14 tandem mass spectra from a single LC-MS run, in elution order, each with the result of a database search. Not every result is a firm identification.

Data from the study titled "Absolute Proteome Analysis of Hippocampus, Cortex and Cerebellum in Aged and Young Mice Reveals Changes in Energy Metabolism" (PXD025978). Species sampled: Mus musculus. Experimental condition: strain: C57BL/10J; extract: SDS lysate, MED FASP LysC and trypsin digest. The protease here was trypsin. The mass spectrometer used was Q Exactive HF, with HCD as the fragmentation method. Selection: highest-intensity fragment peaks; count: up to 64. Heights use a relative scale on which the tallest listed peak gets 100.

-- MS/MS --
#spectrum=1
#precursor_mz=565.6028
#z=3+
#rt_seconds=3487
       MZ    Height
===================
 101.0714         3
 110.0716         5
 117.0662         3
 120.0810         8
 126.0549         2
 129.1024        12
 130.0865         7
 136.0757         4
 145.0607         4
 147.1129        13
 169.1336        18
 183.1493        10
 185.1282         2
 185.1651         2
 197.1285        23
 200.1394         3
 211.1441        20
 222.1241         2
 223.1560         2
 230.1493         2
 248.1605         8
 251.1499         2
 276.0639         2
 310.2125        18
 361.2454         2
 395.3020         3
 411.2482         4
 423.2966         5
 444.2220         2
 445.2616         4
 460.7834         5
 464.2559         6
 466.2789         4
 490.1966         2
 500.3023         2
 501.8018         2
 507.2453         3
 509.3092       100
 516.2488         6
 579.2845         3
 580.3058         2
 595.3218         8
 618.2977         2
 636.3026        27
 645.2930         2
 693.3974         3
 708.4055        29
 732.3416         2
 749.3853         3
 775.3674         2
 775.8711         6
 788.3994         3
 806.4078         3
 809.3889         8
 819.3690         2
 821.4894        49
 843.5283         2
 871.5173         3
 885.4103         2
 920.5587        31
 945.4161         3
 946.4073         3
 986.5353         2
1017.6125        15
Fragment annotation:
| m/z | ion |
|---|---|
| 147.1129 | y1 |
| 248.1605 | y2 |
| 361.2454 | y3 |
| 464.2559 | y4 |
| 579.2845 | y5 |
| 636.3026 | y6 |
| 749.3853 | y7 |
| 806.4078 | y8 |
| 732.3416 | y13++ |
| 775.8711 | y14++ |
| 819.3690 | y15++ |
| 145.0607 | b2 |
| 516.2488 | b5 |
| 645.2930 | b6 |
| 946.4073 | b9 |
| 129.1024 | y1-H2O |
| 130.0865 | y1-NH3 |
| 230.1493 | y2-H2O |
| 618.2977 | y6-H2O |
| 788.3994 | y8-H2O |
| 885.4103 | y9-H2O |
| 117.0662 | a2 |
| 276.0639 | internal-GDC |
| 101.0714 | imm Q |
| 120.0810 | imm F |
Best match: GSSQREFN[Ammonia-loss]GLGDCLTK
Match confidence: about even

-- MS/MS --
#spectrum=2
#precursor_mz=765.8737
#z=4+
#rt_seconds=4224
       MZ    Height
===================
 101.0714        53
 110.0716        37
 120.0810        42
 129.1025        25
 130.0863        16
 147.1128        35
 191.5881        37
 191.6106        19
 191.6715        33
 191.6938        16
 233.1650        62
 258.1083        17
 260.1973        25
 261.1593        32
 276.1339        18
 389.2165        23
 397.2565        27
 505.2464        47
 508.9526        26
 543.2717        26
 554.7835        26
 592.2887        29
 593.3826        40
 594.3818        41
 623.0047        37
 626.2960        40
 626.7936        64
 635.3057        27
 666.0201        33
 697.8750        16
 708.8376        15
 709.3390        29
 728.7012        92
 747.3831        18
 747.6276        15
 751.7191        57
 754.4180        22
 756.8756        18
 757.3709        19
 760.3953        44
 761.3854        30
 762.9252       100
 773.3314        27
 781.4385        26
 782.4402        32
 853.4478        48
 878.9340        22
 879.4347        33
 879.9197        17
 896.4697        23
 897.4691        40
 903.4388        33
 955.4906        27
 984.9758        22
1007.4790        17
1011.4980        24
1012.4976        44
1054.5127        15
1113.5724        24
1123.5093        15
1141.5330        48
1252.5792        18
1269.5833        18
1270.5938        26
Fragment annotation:
| m/z | ion |
|---|---|
| 147.1128 | y1 |
| 955.4906 | y8 |
| 879.9197 | y15++ |
| 505.2464 | b7++ |
| 554.7835 | b8++ |
| 543.2717 | b13+++ |
| 878.9340 | b14++ |
| 984.9758 | b16++ |
| 129.1025 | y1-H2O |
| 130.0863 | y1-NH3 |
| 708.8376 | y12-NH3++ |
| 110.0716 | imm H |
| 120.0810 | imm F |
| 879.4347 | b14++ isotope |
Best match: IW[Dioxidation]RRSYDVPPPPMEPDHPFYSNISK
Match confidence: less likely

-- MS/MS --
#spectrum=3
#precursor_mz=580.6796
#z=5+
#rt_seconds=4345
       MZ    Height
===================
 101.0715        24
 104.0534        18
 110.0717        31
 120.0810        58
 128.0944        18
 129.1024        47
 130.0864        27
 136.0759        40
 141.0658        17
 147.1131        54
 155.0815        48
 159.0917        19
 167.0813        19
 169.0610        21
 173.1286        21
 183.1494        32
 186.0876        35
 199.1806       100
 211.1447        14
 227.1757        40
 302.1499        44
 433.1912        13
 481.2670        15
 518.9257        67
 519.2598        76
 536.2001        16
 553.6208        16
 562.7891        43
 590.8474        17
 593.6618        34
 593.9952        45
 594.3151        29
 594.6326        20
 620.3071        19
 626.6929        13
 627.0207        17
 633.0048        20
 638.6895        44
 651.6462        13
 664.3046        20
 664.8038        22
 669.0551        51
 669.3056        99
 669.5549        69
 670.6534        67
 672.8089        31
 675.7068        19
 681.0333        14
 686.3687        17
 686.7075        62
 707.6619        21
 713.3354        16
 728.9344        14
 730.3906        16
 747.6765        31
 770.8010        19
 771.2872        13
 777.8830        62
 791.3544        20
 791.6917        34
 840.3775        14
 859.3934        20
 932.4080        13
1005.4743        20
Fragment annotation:
| m/z | ion |
|---|---|
| 147.1131 | y1 |
| 562.7891 | y11++ |
| 620.3071 | y12++ |
| 651.6462 | y18+++ |
| 1005.4743 | y19++ |
| 670.6534 | y19+++ |
| 713.3354 | y20+++ |
| 747.6765 | y21+++ |
| 791.3544 | y22+++ |
| 840.3775 | y23+++ |
| 859.3934 | y24+++ |
| 227.1757 | b2 |
| 664.3046 | b19+++ |
| 129.1024 | y1-H2O |
| 130.0864 | y1-NH3 |
| 199.1806 | a2 |
| 302.1499 | internal-PGF |
| 433.1912 | internal-PGFM |
| 536.2001 | internal-PGFMC |
| 101.0715 | imm Q |
| 104.0534 | imm M |
| 110.0717 | imm H |
| 120.0810 | imm F |
| 136.0759 | imm Y |
| 791.6917 | y22+++ isotope |
Best match: IIPGFMCQGGDFTRHN[Deamidated]GTGGRSIYGEK
Match confidence: more likely than not

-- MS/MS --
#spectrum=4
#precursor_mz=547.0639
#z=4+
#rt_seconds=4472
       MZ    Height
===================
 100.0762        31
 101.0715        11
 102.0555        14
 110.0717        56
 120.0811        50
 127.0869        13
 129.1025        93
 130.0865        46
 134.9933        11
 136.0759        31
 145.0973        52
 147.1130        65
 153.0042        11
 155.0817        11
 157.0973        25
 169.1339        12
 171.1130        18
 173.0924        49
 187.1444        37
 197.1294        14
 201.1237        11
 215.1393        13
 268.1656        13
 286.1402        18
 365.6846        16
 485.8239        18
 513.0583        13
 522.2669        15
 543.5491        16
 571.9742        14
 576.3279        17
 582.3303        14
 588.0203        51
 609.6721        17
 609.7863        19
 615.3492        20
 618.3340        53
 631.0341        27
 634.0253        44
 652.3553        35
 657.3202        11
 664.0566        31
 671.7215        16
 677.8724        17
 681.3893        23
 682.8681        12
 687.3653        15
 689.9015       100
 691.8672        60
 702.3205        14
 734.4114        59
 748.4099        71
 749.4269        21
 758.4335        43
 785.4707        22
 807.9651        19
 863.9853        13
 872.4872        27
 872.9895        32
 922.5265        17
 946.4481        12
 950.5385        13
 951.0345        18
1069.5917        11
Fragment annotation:
| m/z | ion |
|---|---|
| 147.1130 | y1 |
| 785.4707 | y7 |
| 922.5265 | y8 |
| 1069.5917 | y9 |
| 689.9015 | y12++ |
| 758.4335 | y13++ |
| 807.9651 | y14++ |
| 872.4872 | y15++ |
| 950.5385 | y17++ |
| 634.0253 | y17+++ |
| 671.7215 | y18+++ |
| 173.0924 | b2 |
| 129.1025 | y1-H2O |
| 130.0865 | y1-NH3 |
| 576.3279 | y10-NH3++ |
| 681.3893 | y12-NH3++ |
| 749.4269 | y13-H2O++ |
| 863.9853 | y15-NH3++ |
| 155.0817 | b2-H2O |
| 268.1656 | b3-H2O |
| 145.0973 | a2 |
| 157.0973 | internal-GV |
| 171.1130 | internal-LG |
| 187.1444 | internal-TL-CO |
| 197.1294 | internal-TL-H2O |
| 215.1393 | internal-TL |
| 286.1402 | internal-GVE |
| 102.0555 | imm E |
| 110.0717 | imm H |
| 120.0811 | imm F |
| 872.9895 | y15++ isotope |
| 951.0345 | y17++ isotope |
Best match: ATLGVEVHPLVFHTNRGPIK
Match confidence: almost certain

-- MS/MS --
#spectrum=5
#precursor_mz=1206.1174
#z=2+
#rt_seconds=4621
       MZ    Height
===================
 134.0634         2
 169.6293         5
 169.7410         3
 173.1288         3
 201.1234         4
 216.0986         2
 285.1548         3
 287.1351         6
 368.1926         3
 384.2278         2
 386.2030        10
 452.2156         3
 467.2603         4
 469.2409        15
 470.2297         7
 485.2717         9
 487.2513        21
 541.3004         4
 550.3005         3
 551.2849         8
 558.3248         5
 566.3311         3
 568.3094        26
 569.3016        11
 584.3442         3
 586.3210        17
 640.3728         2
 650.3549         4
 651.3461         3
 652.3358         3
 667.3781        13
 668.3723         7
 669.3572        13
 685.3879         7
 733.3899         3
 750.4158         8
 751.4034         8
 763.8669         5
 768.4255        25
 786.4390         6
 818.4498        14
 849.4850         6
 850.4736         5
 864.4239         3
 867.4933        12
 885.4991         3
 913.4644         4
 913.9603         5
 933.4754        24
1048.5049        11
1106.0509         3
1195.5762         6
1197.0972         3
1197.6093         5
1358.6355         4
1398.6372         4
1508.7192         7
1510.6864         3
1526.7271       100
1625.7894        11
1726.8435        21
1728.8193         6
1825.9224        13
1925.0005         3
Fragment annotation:
| m/z | ion |
|---|---|
| 818.4498 | y7 |
| 933.4754 | y8 |
| 1048.5049 | y9 |
| 1195.5762 | y10 |
| 1358.6355 | y11 |
| 1526.7271 | y13 |
| 763.8669 | y13++ |
| 1625.7894 | y14 |
| 1726.8435 | y15 |
| 1825.9224 | y16 |
| 913.4644 | y16++ |
| 1925.0005 | y17 |
| 1106.0509 | y20++ |
| 201.1234 | b2 |
| 487.2513 | b5 |
| 586.3210 | b6 |
| 685.3879 | b7 |
| 786.4390 | b8 |
| 885.4991 | b9 |
| 1508.7192 | y13-H2O |
| 469.2409 | b5-H2O |
| 470.2297 | b5-NH3 |
| 568.3094 | b6-H2O |
| 569.3016 | b6-NH3 |
| 667.3781 | b7-H2O |
| 668.3723 | b7-NH3 |
| 768.4255 | b8-H2O |
| 867.4933 | b9-H2O |
| 173.1288 | a2 |
| 558.3248 | a6 |
| 1197.0972 | p-H2O++ |
| 1197.6093 | p-NH3++ |
| 216.0986 | internal-TN |
| 285.1548 | internal-NAV |
| 287.1351 | internal-TNA |
| 384.2278 | internal-NAVV |
| 386.2030 | internal-VTNA |
| 913.9603 | y16++ isotope |
Best match: TVTNAVVTVPAYFN[Deamidated]DSQRQATK
Match confidence: almost certain

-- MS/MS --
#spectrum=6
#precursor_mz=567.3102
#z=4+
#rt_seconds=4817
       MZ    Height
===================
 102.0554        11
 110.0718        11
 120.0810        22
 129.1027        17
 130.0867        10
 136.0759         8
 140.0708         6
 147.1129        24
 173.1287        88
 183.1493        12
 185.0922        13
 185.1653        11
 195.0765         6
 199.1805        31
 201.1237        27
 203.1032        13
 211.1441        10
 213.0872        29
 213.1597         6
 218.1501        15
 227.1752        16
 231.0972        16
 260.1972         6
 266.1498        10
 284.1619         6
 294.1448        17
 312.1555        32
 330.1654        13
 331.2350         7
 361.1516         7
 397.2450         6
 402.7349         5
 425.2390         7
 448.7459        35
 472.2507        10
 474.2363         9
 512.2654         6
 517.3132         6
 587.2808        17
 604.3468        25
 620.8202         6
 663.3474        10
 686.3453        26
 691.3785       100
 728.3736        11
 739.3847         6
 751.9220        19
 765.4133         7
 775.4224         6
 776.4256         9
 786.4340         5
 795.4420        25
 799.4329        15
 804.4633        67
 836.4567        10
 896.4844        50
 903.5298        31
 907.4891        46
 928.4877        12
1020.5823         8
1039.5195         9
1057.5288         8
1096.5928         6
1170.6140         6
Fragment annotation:
| m/z | ion |
|---|---|
| 147.1129 | y1 |
| 472.2507 | y4 |
| 587.2808 | y5 |
| 294.1448 | y5++ |
| 686.3453 | y6 |
| 799.4329 | y7 |
| 896.4844 | y8 |
| 448.7459 | y8++ |
| 1096.5928 | y10 |
| 201.1237 | b2 |
| 928.4877 | b8 |
| 1170.6140 | b10 |
| 129.1027 | y1-H2O |
| 130.0867 | y1-NH3 |
| 620.8202 | b11-NH3++ |
| 173.1287 | a2 |
| 312.1555 | internal-LES-H2O |
| 330.1654 | internal-LES |
| 425.2390 | internal-PLVD |
| 663.3474 | internal-PLVDTH |
| 102.0554 | imm E |
| 110.0718 | imm H |
Best match: SLNLRETNLESLPLVDTHSK
Match confidence: highly likely

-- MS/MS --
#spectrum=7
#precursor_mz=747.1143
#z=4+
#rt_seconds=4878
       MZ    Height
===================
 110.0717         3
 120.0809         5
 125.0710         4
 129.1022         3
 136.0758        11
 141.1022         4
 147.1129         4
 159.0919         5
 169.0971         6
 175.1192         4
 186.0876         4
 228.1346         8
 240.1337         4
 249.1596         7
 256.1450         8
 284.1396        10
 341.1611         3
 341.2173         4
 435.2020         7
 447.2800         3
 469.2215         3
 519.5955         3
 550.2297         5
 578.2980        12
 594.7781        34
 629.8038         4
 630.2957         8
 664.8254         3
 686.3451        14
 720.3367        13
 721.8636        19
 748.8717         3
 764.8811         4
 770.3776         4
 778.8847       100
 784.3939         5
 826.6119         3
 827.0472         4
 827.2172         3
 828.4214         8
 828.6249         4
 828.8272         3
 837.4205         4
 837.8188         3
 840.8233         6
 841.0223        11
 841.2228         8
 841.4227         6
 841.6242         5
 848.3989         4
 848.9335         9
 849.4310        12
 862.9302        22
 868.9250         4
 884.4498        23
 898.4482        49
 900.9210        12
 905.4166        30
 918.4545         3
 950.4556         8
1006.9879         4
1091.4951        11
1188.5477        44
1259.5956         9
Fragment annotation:
| m/z | ion |
|---|---|
| 175.1192 | y1 |
| 435.2020 | y3 |
| 550.2297 | y4 |
| 720.3367 | y6 |
| 848.3989 | y7 |
| 905.4166 | y8 |
| 1091.4951 | y9 |
| 1188.5477 | y10 |
| 594.7781 | y10++ |
| 1259.5956 | y11 |
| 630.2957 | y11++ |
| 578.2980 | b11++ |
| 629.8038 | b12++ |
| 686.3451 | b13++ |
| 721.8636 | b14++ |
| 778.8847 | b15++ |
| 519.5955 | b15+++ |
| 862.9302 | b17++ |
| 898.4482 | b18++ |
| 770.3776 | b15-NH3++ |
| 141.1022 | internal-PA-CO |
| 169.0971 | internal-PA |
| 186.0876 | internal-NA |
| 240.1337 | internal-PAA |
| 256.1450 | internal-PW-CO |
| 284.1396 | internal-PW |
| 341.1611 | internal-PWG |
| 469.2215 | internal-PWGQ |
| 159.0919 | imm W |
Best match: IDISRRGNAGDCLANPAAPWGQGIDMER selected as M+2
Match confidence: almost certain

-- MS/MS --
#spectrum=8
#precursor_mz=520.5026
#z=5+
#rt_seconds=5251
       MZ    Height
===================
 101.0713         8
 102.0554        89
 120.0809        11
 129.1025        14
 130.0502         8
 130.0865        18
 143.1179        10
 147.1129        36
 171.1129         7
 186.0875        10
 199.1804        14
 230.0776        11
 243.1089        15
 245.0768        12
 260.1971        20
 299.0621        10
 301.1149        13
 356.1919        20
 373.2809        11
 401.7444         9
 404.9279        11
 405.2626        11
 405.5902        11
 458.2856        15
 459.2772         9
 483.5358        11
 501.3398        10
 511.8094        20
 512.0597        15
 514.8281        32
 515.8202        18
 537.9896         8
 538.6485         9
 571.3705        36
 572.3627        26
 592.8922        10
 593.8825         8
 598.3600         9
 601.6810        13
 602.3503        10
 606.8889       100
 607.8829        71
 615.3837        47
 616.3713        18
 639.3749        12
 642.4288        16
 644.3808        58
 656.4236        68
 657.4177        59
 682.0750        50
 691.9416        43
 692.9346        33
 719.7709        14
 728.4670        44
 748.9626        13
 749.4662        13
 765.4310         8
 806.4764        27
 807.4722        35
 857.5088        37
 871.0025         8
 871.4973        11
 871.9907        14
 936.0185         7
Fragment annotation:
| m/z | ion |
|---|---|
| 147.1129 | y1 |
| 260.1971 | y2 |
| 373.2809 | y3 |
| 501.3398 | y4 |
| 615.3837 | y5 |
| 728.4670 | y6 |
| 857.5088 | y7 |
| 401.7444 | b7++ |
| 458.2856 | b8++ |
| 514.8281 | b9++ |
| 571.3705 | b10++ |
| 606.8889 | b11++ |
| 404.9279 | b11+++ |
| 656.4236 | b12++ |
| 691.9416 | b13++ |
| 748.9626 | b14++ |
| 806.4764 | b15++ |
| 537.9896 | b15+++ |
| 871.0025 | b16++ |
| 129.1025 | y1-H2O |
| 130.0865 | y1-NH3 |
| 598.3600 | y5-NH3 |
| 143.1179 | internal-AV-CO |
| 171.1129 | internal-AV |
| 186.0875 | internal-AN |
| 230.0776 | internal-ND |
| 243.1089 | internal-NQ |
| 245.0768 | internal-DE |
| 301.1149 | internal-AND |
| 356.1919 | internal-LNQ |
| 101.0713 | imm Q |
| 102.0554 | imm E |
| 405.2626 | b11+++ isotope |
| 749.4662 | b14++ isotope |
| 871.4973 | b16++ isotope |
Best match: ARIAPRHILLAVANDEELNQLLK selected as M+1
Match confidence: more likely than not
Lower-ranked matches: ARIAPRHILLAVAN[Deamidated]DEELNQLLK, less likely

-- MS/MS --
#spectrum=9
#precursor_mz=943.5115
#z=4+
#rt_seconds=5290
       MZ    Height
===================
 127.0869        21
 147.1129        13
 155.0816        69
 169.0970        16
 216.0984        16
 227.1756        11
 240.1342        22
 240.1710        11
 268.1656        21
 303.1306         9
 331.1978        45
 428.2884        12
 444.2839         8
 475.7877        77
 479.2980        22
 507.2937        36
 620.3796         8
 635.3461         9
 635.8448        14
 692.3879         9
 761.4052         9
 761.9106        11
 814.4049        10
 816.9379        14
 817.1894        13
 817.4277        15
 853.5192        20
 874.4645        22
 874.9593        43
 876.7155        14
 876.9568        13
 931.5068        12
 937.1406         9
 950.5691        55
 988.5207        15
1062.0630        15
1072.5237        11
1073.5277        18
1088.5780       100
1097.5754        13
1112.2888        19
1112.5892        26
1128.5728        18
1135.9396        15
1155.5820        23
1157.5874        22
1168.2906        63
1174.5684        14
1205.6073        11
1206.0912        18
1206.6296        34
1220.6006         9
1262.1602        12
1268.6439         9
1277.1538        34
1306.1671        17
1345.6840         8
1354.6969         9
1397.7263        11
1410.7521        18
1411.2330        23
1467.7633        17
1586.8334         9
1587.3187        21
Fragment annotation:
| m/z | ion |
|---|---|
| 147.1129 | y1 |
| 331.1978 | y3 |
| 444.2839 | y4 |
| 853.5192 | y9 |
| 950.5691 | y10 |
| 475.7877 | y10++ |
| 1088.5780 | y32+++ |
| 1135.9396 | y34+++ |
| 1168.2906 | y35+++ |
| 155.0816 | b2 |
| 268.1656 | b3 |
| 507.2937 | b6 |
| 1345.6840 | b27-NH3++ |
| 127.0869 | a2 |
| 240.1710 | a3 |
| 479.2980 | a6 |
| 169.0970 | internal-PA |
| 240.1342 | internal-PAA |
Best match: GPLPAAPPTAPERQPSWERSPAASAPSLPPAAAVLPSK selected as M+1
Match confidence: highly likely

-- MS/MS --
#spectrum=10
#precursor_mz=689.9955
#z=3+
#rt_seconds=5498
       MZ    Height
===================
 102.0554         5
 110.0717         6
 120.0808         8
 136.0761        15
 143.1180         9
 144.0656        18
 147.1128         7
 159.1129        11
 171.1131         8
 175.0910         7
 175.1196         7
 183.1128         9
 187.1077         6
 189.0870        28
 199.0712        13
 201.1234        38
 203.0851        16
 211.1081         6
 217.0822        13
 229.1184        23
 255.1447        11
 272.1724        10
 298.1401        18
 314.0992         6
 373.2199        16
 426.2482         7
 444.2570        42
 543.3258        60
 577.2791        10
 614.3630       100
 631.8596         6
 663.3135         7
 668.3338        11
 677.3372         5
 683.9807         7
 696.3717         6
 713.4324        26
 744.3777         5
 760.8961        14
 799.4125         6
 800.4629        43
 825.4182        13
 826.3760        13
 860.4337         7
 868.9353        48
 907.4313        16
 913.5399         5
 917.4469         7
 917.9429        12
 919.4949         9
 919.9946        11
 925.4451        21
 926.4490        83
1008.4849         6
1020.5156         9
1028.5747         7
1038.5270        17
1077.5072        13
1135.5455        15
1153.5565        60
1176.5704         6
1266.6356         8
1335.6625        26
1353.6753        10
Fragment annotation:
| m/z | ion |
|---|---|
| 147.1128 | y1 |
| 631.8596 | y10++ |
| 696.3717 | y11++ |
| 760.8961 | y12++ |
| 825.4182 | y13++ |
| 868.9353 | y14++ |
| 926.4490 | y15++ |
| 217.0822 | b2 |
| 917.4469 | y15-H2O++ |
| 917.9429 | y15-NH3++ |
| 199.0712 | b2-H2O |
| 314.0992 | b3-H2O |
| 189.0870 | a2 |
| 102.0554 | imm E |
| 120.0808 | imm F |
Best match: DTDSEEEIREAFRVFD[Dehydrated]K
Match confidence: less likely
Lower-ranked matches: DTDSEEEIRE[Dehydrated]AFRVFDK, less likely

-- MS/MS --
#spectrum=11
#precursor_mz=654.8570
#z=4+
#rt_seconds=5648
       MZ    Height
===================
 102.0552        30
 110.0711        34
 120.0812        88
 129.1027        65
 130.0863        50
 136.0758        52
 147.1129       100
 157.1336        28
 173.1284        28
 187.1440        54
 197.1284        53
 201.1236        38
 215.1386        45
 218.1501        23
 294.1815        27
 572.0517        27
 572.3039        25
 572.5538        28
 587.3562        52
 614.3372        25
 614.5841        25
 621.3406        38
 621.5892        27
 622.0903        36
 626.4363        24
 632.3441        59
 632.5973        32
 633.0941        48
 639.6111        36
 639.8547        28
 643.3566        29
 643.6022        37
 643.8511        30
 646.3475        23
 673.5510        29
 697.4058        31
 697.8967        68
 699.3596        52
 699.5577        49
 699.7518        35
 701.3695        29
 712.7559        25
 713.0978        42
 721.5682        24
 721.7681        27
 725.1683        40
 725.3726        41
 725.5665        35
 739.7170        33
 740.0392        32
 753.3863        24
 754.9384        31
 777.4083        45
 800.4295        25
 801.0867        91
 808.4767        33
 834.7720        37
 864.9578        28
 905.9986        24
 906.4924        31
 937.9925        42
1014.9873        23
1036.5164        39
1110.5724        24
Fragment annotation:
| m/z | ion |
|---|---|
| 147.1129 | y1 |
| 187.1440 | y3++ |
| 1036.5164 | y9 |
| 937.9925 | y16++ |
| 701.3695 | y18+++ |
| 739.7170 | y19+++ |
| 777.4083 | y20+++ |
| 801.0867 | y21+++ |
| 834.7720 | y22+++ |
| 215.1386 | b2 |
| 129.1027 | y1-H2O |
| 130.0863 | y1-NH3 |
| 197.1284 | b2-H2O |
| 725.3726 | b13-NH3++ |
| 102.0552 | imm E |
Best match: ITALDLNPERTELLSCSRDDLLK selected as M+1
Match confidence: more likely than not
Lower-ranked matches: ITALDLN[Deamidated]PERTELLSCSRDDLLK, less likely

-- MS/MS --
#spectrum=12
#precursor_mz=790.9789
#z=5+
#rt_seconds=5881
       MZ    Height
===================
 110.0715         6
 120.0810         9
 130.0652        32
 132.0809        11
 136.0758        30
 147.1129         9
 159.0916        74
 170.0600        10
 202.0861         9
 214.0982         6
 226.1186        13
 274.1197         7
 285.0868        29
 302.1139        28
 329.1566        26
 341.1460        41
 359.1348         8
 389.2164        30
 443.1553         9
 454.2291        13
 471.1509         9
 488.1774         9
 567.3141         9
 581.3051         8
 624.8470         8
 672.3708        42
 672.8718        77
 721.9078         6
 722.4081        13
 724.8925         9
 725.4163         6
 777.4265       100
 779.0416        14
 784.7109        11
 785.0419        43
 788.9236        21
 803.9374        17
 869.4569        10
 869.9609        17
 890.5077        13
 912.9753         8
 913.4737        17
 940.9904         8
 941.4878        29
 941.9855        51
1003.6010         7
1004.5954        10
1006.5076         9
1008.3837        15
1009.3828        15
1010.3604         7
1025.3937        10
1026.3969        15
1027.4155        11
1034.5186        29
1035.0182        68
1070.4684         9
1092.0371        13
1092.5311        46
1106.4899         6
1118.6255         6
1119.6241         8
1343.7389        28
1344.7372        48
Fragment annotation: -
Best match: no reliable match

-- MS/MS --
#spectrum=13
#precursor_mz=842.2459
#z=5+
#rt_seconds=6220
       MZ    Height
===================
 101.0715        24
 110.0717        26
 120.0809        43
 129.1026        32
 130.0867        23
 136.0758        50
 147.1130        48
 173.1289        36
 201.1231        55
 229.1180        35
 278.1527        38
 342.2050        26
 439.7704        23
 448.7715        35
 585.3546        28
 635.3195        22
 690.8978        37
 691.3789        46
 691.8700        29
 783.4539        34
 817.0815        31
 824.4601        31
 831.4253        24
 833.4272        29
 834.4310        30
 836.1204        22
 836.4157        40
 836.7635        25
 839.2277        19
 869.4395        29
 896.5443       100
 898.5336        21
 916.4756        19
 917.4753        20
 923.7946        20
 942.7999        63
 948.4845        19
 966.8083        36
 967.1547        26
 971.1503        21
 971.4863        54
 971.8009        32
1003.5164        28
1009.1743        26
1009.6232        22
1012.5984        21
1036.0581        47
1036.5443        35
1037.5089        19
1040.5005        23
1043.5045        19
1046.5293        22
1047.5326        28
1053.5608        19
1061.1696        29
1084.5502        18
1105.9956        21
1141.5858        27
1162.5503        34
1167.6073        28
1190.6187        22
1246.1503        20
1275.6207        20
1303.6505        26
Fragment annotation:
| m/z | ion |
|---|---|
| 147.1130 | y1 |
| 278.1527 | y2 |
| 1003.5164 | y19++ |
| 1246.1503 | y24++ |
| 1303.6505 | y25++ |
| 869.4395 | y25+++ |
| 923.7946 | y26+++ |
| 942.7999 | y27+++ |
| 585.3546 | b5 |
| 783.4539 | b7 |
| 896.5443 | b8 |
| 448.7715 | b8++ |
| 1009.6232 | b9 |
| 129.1026 | y1-H2O |
| 130.0867 | y1-NH3 |
| 831.4253 | y8-NH3 |
| 439.7704 | b8-H2O++ |
| 101.0715 | imm Q |
| 110.0717 | imm H |
| 136.0758 | imm Y |
Best match: ALRMLPTIIADNAGYDSADLVAQLRAAHSEGHITAGLDMK selected as M+1
Match confidence: more likely than not
Lower-ranked matches: ALRMLPTIIADN[Deamidated]AGYDSADLVAQLRAAHSEGHITAGLDMK, less likely

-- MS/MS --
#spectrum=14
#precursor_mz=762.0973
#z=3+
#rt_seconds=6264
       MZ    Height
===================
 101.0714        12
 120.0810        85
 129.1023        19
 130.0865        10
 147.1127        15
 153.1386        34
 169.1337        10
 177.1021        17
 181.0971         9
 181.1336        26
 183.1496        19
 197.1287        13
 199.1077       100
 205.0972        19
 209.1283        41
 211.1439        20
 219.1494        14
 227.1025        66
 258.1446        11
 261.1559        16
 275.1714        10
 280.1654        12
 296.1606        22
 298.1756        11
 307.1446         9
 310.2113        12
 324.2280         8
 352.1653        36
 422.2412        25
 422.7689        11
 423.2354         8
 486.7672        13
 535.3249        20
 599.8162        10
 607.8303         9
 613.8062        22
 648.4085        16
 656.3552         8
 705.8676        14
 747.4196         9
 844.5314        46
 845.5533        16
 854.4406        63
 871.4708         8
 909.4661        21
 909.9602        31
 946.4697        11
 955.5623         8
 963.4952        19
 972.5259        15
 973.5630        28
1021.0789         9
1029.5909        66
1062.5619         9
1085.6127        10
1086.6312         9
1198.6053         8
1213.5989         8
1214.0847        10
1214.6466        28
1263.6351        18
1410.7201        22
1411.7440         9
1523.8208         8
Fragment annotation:
| m/z | ion |
|---|---|
| 147.1127 | y1 |
| 275.1714 | y2 |
| 422.2412 | y3 |
| 535.3249 | y4 |
| 648.4085 | y5 |
| 844.5314 | y7 |
| 422.7689 | y7++ |
| 973.5630 | y8 |
| 1029.5909 | y18++ |
| 227.1025 | b2 |
| 599.8162 | b11++ |
| 656.3552 | b12++ |
| 129.1023 | y1-H2O |
| 130.0865 | y1-NH3 |
| 258.1446 | y2-NH3 |
| 955.5623 | y8-H2O |
| 1021.0789 | y18-NH3++ |
| 1085.6127 | y19-NH3++ |
| 199.1077 | a2 |
| 296.1606 | a3 |
| 169.1337 | internal-PV-CO |
| 183.1496 | internal-PL-CO |
| 197.1287 | internal-PV |
| 211.1439 | internal-PL |
| 310.2113 | internal-PVI |
| 101.0714 | imm Q |
| 120.0810 | imm F |
Best match: PEPLFRSVGNTIEPVILFQK
Match confidence: highly likely